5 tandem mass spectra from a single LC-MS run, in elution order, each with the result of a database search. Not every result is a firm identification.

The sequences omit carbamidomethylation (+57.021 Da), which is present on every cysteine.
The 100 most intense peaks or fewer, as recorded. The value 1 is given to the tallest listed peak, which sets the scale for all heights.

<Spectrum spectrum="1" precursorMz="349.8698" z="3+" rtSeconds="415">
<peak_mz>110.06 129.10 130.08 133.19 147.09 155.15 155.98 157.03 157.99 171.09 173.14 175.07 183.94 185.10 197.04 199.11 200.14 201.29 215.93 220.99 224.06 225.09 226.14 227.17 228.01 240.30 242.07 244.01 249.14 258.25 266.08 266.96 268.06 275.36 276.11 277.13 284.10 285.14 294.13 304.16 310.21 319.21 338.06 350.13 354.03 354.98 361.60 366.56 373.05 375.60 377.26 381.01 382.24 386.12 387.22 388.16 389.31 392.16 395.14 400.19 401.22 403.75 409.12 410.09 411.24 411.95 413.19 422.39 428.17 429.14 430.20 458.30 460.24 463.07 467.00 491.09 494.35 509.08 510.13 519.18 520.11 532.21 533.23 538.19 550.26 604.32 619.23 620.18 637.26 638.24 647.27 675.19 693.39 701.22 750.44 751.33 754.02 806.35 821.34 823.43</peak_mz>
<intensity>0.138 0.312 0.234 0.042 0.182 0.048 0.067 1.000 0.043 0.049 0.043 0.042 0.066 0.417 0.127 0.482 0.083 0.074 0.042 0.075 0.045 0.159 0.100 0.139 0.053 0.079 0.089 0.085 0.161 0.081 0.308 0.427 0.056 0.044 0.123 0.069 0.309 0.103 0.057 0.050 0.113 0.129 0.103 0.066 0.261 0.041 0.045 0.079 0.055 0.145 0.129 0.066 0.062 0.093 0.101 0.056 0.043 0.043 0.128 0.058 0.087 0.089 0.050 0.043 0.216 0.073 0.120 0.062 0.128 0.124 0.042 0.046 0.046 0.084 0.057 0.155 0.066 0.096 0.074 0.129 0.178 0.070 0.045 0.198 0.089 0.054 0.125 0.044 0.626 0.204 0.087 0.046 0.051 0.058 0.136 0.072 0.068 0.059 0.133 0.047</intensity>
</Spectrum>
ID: LLALSHEHK, probability 99%
Monoisotopic mass: 1046.5873 Da
Fragment annotation: y5 637.26, a2 199.11, y1-H2O 129.10, y2 284.10, y2-H2O 266.08, b4 or y7++ 411.24, y5 isotope 638.24, y1 147.09, y6++ 375.60, b2 227.17, imm(H) 110.06, y6 750.44, y7 821.34, y5++ 319.21, y3-H2O 395.14, y4++ 276.11, y3 413.19, y4 550.26, y6 isotope 751.33

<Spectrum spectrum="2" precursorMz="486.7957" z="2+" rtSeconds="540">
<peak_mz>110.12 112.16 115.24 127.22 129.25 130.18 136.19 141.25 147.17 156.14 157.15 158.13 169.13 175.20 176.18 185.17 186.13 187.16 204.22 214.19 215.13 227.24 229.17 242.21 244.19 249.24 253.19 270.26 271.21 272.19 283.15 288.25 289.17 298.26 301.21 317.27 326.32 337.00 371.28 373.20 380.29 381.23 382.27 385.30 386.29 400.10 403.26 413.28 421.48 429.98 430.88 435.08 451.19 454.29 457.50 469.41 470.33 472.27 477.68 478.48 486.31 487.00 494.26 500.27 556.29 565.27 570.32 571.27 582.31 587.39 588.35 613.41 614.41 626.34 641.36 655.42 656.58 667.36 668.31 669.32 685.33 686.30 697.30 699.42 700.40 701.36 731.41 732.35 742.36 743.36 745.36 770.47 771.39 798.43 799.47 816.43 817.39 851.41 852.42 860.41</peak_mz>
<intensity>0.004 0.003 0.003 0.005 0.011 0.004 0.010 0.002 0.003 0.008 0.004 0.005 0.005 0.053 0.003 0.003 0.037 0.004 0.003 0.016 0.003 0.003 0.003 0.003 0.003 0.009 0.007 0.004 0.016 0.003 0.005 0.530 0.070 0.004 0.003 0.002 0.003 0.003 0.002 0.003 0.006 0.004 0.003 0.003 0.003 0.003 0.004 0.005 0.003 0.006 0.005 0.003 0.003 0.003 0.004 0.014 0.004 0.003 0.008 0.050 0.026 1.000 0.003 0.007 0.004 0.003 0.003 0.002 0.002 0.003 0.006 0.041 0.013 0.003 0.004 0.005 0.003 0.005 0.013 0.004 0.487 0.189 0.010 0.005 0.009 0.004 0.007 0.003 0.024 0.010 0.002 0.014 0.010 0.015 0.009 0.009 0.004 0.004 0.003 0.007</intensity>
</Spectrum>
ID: [Acetyl]-LNTVSKIR, probability 45%
Fragment annotation: y2 288.25, b6 685.33, b6 isotope 686.30, y1 175.20, y2-NH3 271.21, b7 798.43, a7 770.47, b6-NH3 668.31, b7 isotope 799.47, b6-NH3 isotope 669.32

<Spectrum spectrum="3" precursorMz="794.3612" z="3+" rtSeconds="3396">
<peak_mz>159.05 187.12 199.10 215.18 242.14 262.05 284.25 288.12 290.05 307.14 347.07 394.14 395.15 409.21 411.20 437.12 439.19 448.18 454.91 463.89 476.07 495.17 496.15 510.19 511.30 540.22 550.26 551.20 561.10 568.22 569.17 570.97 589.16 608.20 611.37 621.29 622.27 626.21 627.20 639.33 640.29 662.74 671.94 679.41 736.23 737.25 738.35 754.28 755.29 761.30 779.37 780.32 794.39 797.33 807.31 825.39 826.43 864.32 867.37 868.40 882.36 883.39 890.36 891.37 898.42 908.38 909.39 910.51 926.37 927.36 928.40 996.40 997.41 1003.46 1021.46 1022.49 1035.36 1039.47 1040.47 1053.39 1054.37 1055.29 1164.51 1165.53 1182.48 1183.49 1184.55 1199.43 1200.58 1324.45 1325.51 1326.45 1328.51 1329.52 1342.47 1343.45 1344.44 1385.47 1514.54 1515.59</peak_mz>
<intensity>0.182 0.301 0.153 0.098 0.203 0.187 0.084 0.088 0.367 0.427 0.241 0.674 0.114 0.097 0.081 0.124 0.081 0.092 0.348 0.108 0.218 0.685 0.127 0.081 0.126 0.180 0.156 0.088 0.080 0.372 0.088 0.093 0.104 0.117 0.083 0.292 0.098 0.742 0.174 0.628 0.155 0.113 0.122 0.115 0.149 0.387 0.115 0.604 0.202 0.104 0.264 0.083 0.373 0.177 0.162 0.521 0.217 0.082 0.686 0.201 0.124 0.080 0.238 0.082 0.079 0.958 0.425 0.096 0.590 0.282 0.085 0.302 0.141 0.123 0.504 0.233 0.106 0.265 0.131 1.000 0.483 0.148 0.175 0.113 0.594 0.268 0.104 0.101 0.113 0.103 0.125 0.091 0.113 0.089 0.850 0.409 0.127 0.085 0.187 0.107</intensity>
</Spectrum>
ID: ETSHLAWTICEGELQMTSCK, probability 99%
Monoisotopic mass: 2380.0498 Da
Fragment annotation: y9 1053.39, b8-H2O 908.38, y11 1342.47, y5 626.21, y7 867.37, y4 495.17, y3 394.14, b6 639.33, y6 754.28, y10 1182.48, b8 926.37, b7 825.39, b9-H2O 1021.46, y9 isotope 1054.37, y2 307.14, b8-H2O isotope 909.39, y11 isotope 1343.45, y6-NH3 737.25, b5 568.22, a3 290.05, y8 996.40, b6-H2O 621.29, b8 isotope 927.36, y10 isotope 1183.49, b9 1039.47, b9-H2O isotope 1022.49, b7 isotope 826.43, y6 isotope 755.29, y7 isotope 868.40, b13 1514.54, imm(W) 159.05, a5 540.22, a7 797.33, y5 isotope 627.20, b7-H2O 807.31, b5-H2O 550.26, b6 isotope 640.29, y6-H2O 736.23, y8 isotope 997.41, b9 isotope 1040.47, y4 isotope 496.15, y11-NH3 1325.51, b4-H2O 437.12, y11++ 671.94, y5-H2O 608.20, y6-NH3 isotope 738.35, y3 isotope 395.15, b11 1328.51, b8++ 463.89, b13 isotope 1515.59, b10 1199.43, b6-H2O isotope 622.27, y11-NH3 isotope 1326.45, b11 isotope 1329.52, b5 isotope 569.17, b12 1385.47

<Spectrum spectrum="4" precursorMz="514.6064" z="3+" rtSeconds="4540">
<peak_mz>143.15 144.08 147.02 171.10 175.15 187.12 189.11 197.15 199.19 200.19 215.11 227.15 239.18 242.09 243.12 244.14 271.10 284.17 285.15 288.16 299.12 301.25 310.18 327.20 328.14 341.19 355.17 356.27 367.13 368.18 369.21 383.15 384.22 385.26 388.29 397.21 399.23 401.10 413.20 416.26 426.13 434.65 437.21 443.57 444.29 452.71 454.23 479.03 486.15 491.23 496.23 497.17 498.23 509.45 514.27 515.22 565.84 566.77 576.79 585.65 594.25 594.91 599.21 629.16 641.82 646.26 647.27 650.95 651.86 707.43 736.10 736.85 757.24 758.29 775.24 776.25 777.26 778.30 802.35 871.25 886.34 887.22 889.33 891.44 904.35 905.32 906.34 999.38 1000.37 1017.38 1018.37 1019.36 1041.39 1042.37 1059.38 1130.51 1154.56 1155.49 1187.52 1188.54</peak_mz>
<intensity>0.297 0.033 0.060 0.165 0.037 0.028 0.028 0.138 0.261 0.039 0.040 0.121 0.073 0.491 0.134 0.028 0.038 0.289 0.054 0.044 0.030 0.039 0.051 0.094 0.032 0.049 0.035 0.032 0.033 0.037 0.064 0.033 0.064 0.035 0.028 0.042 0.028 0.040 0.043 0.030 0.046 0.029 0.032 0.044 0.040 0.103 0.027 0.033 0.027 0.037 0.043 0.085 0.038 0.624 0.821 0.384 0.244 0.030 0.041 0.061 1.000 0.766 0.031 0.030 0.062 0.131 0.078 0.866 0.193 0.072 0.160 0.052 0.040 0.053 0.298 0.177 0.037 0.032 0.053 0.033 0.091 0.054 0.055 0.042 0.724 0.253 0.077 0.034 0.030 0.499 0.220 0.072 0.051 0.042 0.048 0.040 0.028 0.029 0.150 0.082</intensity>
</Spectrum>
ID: LQLGIEEDLAEPSK, probability 65%
Fragment annotation: y11++ 594.25, y12++ 650.95, y9++ 509.45, y9 1017.38, b2 242.09, y10++ 565.84, y9 isotope 1018.37, y11 1187.52, b12-H2O++ or b12-NH3++ 646.26, a3 327.20, b9-H2O++ or a5 497.17, y11 isotope 1188.54, y1 147.02, y10 1130.51, b3 355.17

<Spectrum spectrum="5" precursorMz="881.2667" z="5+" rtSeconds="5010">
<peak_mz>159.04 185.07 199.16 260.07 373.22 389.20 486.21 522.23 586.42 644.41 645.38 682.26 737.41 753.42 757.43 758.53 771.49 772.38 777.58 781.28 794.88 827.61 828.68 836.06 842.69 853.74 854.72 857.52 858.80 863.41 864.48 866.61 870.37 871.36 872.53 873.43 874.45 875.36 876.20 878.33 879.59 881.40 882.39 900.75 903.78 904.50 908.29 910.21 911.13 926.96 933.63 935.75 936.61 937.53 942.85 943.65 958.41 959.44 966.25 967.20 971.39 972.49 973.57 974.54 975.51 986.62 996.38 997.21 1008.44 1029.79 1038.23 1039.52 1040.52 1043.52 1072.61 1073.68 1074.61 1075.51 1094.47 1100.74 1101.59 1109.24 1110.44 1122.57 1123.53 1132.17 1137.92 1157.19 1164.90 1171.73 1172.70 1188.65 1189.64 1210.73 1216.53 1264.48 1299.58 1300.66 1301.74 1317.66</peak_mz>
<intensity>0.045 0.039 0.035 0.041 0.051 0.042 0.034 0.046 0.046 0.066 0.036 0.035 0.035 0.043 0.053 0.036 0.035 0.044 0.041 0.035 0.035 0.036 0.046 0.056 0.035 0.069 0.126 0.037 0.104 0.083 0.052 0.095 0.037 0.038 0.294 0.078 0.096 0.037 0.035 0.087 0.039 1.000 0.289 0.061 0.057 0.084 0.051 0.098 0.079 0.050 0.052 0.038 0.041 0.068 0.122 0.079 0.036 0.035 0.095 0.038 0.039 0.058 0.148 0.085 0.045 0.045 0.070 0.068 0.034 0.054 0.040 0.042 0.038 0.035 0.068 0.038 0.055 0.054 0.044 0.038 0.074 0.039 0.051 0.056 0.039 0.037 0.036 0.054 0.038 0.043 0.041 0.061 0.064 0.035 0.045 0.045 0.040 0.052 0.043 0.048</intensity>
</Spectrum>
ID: AGISGKPAPTIEWYKDDKELQTNALVCVENTTDLASILIK, probability 99%
Monoisotopic mass: 4401.2778 Da
Fragment annotation: y8 872.53, y9 973.57, b26+++ 942.85, y23+++ 858.80, b25+++ 910.21, y9 isotope 974.54, b10-NH3 863.41, y8 isotope 873.43, y6 644.41, y11 1188.65, b12 1122.57, y10 1074.61, y7 757.43, b10-NH3 isotope 864.48, y3 373.22, y12 1317.66, imm(W) 159.04, y2 260.07, b12 isotope 1123.53, b21++ 1164.90, b20++ 1100.74, y6 isotope 645.38, b8 682.26, y4 486.21

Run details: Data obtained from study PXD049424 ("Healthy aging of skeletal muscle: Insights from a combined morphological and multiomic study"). The biological source of the sample is Homo sapiens. Recorded for this sample: material: skeletal muscle biopsy; clinical group: healthy (no neuromuscular disorder); extract: whole tissue protein lysate, tryptic digest. The digesting enzyme was trypsin. These are HCD spectra acquired on Orbitrap Fusion Lumos. MS2 resolution: low (0.5 m/z tolerance).